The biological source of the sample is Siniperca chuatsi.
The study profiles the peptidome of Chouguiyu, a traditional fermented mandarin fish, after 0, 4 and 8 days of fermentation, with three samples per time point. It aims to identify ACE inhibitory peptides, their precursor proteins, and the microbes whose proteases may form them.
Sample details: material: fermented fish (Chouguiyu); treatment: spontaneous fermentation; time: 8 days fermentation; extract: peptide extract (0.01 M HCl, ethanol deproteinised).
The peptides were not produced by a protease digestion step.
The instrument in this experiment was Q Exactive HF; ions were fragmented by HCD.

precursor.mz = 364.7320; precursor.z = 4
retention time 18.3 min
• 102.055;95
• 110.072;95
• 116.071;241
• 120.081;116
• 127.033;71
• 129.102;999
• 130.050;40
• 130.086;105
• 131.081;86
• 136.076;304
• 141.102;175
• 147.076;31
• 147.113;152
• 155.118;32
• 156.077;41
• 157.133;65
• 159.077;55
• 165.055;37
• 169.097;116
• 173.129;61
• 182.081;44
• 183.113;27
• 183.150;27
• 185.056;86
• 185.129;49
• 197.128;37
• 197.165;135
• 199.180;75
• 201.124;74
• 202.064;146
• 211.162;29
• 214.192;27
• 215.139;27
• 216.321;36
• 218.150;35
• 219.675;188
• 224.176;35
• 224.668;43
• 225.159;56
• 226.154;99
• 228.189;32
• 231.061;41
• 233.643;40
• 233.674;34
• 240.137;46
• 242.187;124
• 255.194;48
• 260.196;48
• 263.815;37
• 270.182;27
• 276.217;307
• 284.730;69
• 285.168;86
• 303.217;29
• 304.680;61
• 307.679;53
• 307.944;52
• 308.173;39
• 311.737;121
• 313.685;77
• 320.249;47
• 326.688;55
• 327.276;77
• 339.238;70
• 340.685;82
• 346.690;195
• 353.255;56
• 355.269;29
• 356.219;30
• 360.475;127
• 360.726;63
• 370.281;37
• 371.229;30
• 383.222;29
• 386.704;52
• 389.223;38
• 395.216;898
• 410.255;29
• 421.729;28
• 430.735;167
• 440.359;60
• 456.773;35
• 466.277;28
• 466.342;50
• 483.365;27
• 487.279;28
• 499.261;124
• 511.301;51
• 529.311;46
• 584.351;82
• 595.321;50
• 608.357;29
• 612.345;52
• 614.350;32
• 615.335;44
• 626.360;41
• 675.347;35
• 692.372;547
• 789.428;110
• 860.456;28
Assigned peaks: 102.055 is immonium E, 136.076 is immonium Y, 147.076 is y(2)-NH3^2, 182.081 is y(1), 214.192 is a(2), 224.176 is b(2)-H2O, 225.159 is b(2)-NH3, 233.643 is y(3)^2, 233.674 is b(4)-NH3^2, 242.187 is b(2), 263.815 is y(6)^3, 346.690 is y(5)^2, 353.255 is b(3)-NH3, 355.269 is internal-IKI, 360.475 is prec-NH3^4, 360.726 is prec-NH3^4 isotope, 370.281 is b(3), 386.704 is y(6)-NH3^2, 395.216 is y(6)^2, 421.729 is y(7)-H2O^2, 430.735 is y(7)^2, 466.277 is y(3), 466.342 is b(4)-NH3, 483.365 is b(4), 487.279 is y(8)^2, 511.301 is internal-PERK, 595.321 is y(4), 608.357 is internal-PPERK, 675.347 is y(5)-NH3, 692.372 is y(5), 789.428 is y(6), 860.456 is y(7)
Peptide candidates:
1. KIKIIAPPERKY: 0.99
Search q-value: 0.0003
Stretches of unproven order: K1-I2, R10-K11